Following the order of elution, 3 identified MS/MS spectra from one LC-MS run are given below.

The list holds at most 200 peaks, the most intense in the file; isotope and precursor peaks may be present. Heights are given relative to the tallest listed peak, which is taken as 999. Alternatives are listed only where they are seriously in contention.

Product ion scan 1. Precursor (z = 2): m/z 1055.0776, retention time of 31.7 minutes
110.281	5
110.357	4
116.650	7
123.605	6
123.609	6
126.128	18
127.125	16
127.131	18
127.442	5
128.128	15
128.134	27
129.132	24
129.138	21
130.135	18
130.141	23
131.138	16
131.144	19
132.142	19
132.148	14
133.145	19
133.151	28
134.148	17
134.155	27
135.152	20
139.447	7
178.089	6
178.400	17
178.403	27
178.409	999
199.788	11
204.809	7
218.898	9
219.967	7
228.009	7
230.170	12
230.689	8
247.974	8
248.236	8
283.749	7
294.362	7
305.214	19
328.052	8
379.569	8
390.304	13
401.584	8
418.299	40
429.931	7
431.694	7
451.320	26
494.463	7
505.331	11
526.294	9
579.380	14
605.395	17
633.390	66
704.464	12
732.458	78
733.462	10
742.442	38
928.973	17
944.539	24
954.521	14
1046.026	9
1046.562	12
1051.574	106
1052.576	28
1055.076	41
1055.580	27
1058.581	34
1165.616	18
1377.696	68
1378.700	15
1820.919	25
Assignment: (+304.21)-LSQVPDNPPDYQK(+304.21), 99%
Ions assigned: reporter ion at 126.128, reporter ion at 127.125, reporter ion at 127.131, reporter ion at 128.128, reporter ion at 128.134, reporter ion at 129.132, reporter ion at 129.138, reporter ion at 130.135, reporter ion at 130.141, reporter ion at 131.138, reporter ion at 131.144, reporter ion at 132.142, reporter ion at 132.148, reporter ion at 133.145, reporter ion at 133.151, reporter ion at 134.148, reporter ion at 134.155, reporter ion at 135.152, tag ion at 305.214, a1 at 390.304, b1 at 418.299, y1 at 451.320, b2 at 505.331, y6^2+ at 526.294, y2 at 579.380, a3 at 605.395, b3 at 633.390, a4 at 704.464, b4 at 732.458, b4 isotope at 733.462, y3 at 742.442, b6 at 944.539, y5 at 954.521, prec-NH3^2+ at 1046.562, y6 at 1051.574, y6 isotope at 1052.576, prec^2+ at 1055.076, prec^2+ isotope at 1055.580, b7 at 1058.581, y7 at 1165.616, y9 at 1377.696, y9 isotope at 1378.700

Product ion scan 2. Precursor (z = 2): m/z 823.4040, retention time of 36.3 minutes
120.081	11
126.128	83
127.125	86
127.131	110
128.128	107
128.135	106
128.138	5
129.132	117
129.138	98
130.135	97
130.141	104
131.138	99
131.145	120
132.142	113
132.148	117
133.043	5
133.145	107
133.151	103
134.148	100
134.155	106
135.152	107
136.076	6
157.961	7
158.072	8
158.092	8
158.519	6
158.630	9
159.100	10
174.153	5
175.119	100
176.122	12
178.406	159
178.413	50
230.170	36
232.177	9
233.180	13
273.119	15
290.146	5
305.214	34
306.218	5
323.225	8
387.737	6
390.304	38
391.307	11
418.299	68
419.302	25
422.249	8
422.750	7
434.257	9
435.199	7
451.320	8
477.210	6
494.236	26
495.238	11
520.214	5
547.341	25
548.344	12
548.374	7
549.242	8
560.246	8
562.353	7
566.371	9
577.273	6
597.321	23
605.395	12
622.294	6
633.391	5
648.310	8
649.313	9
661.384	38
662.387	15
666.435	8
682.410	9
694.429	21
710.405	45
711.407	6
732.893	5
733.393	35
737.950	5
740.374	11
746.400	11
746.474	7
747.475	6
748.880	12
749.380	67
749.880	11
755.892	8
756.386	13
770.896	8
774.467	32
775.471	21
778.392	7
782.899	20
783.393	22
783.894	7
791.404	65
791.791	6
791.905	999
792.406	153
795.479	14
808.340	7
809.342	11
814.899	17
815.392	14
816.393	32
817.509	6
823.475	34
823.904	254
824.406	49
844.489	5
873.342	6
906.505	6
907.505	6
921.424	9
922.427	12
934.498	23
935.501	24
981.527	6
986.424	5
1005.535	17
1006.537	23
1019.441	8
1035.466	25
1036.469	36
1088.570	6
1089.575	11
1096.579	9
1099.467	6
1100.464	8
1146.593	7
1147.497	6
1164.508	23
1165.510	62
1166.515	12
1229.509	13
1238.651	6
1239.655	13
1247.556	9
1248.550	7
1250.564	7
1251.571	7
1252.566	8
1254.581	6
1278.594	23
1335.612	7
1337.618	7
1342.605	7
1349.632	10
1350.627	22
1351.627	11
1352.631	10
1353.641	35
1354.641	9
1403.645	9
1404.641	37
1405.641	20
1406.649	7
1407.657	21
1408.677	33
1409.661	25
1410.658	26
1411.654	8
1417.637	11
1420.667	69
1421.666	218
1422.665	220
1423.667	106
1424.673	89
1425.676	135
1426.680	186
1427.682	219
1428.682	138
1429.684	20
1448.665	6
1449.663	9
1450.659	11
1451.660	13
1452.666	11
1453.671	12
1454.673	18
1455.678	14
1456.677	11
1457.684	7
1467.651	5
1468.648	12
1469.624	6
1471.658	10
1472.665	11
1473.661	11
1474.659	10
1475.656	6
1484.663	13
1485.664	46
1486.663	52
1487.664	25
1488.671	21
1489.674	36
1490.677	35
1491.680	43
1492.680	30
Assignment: (+304.21)-IENLC(+57.02)AM(+15.99)GFDR, 90%
Ions assigned: imm. F at 120.081, reporter ion at 126.128, reporter ion at 127.125, reporter ion at 127.131, reporter ion at 128.128, reporter ion at 128.135, reporter ion at 128.138, reporter ion at 129.132, reporter ion at 129.138, reporter ion at 130.135, reporter ion at 130.141, reporter ion at 131.138, reporter ion at 131.145, reporter ion at 132.142, reporter ion at 132.148, imm. C(cam) at 133.043, reporter ion at 133.145, reporter ion at 133.151, reporter ion at 134.148, reporter ion at 134.155, reporter ion at 135.152, y1-NH3 at 158.092, y1 at 175.119, y1 isotope at 176.122, y2-NH3 at 273.119, y2 at 290.146, tag ion at 305.214, tag ion isotope at 306.218, a1 at 390.304, a1 isotope at 391.307, b1 at 418.299, b1 isotope at 419.302, y4-NH3 at 477.210, y4 at 494.236, y4 isotope at 495.238, b2 at 547.341, b2 isotope at 548.344, y5-CH4SO at 577.273, a3 at 633.391, y6-CH4SO at 648.310, b3 at 661.384, b3 isotope at 662.387, a4 at 746.474, a4 isotope at 747.475, b4 at 774.467, b4 isotope at 775.471, prec-CH4SO^2+ at 791.404, y7-CH4SO at 808.340, a5 at 906.505, a5 isotope at 907.505, y8-CH4SO at 921.424, b5 at 934.498, b5 isotope at 935.501, b6 at 1005.535, y9-CH4SO at 1035.466, b7-CH4SO at 1088.570, y9 at 1099.467, y9 isotope at 1100.464, y10-CH4SO at 1164.508, b10-H2O at 1453.671, b10-NH3 at 1454.673, b10-NH3 isotope at 1455.678, b10-NH3 2nd isotope at 1456.677, b10-NH3 3rd isotope at 1457.684

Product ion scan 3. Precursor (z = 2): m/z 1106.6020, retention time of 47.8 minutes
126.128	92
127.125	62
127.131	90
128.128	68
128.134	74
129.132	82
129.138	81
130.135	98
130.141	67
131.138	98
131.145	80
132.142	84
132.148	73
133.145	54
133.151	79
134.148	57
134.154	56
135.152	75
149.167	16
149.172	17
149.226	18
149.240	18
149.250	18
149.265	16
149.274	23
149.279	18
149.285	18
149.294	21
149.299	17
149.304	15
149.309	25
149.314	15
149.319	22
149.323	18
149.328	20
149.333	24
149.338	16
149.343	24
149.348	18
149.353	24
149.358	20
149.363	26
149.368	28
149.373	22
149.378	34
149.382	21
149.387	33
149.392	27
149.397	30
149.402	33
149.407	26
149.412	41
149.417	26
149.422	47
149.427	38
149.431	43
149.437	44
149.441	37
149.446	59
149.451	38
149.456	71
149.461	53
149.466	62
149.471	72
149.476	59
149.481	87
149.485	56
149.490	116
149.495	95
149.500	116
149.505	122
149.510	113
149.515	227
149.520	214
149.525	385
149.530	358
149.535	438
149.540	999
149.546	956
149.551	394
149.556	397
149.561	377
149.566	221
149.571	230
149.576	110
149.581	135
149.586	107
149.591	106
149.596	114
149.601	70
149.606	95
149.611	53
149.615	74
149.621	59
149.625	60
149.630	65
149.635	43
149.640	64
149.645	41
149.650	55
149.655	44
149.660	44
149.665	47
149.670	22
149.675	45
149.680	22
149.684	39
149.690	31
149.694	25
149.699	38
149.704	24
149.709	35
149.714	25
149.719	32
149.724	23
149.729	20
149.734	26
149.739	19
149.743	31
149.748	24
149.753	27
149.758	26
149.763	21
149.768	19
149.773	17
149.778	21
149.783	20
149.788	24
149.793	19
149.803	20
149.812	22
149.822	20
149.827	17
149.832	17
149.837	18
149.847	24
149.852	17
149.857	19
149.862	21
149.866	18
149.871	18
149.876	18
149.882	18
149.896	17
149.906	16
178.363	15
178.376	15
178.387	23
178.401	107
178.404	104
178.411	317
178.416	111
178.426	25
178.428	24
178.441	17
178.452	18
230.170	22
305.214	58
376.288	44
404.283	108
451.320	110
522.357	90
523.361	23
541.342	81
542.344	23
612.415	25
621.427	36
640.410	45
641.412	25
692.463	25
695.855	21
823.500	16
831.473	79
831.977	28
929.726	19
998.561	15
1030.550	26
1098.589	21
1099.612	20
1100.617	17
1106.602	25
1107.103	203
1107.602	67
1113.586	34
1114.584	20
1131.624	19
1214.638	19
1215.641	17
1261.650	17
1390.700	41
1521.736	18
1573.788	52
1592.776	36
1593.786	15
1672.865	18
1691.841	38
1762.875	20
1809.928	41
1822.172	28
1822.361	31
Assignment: (+304.21)-VHVTQEDFEMAVAK(+304.21), 90%
Ions assigned: reporter ion at 126.128, reporter ion at 127.125, reporter ion at 127.131, reporter ion at 128.128, reporter ion at 128.134, reporter ion at 129.132, reporter ion at 129.138, reporter ion at 130.135, reporter ion at 130.141, reporter ion at 131.138, reporter ion at 131.145, reporter ion at 132.142, reporter ion at 132.148, reporter ion at 133.145, reporter ion at 133.151, reporter ion at 134.148, reporter ion at 134.154, reporter ion at 135.152, tag ion at 305.214, a1 at 376.288, b1 at 404.283, y1 at 451.320, y2 at 522.357, y2 isotope at 523.361, b2 at 541.342, b2 isotope at 542.344, a3 at 612.415, y3 at 621.427, b3 at 640.410, b3 isotope at 641.412, y4 at 692.463, y5 at 823.500, b6 at 998.561, y7 at 1099.612, y7 isotope at 1100.617, prec^2+ at 1106.602, b7 at 1113.586, b7 isotope at 1114.584, y8 at 1214.638, y8 isotope at 1215.641

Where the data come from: Sample origin: Homo sapiens. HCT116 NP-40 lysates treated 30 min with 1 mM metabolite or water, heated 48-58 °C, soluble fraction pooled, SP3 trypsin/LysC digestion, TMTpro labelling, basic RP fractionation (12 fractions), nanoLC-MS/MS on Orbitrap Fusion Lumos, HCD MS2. Conditions of this sample: strain: HCT116; material: cell lysate; extract: soluble fraction after 48-58 °C heat gradient; multiplexed treatments: water control, O-acetyl-ADP-ribose, ADP-ribose, nicotinamide, NAD, AMP (1 mM each). Protease: trypsin. MS instrument: Orbitrap Fusion Lumos | fragmentation: HCD.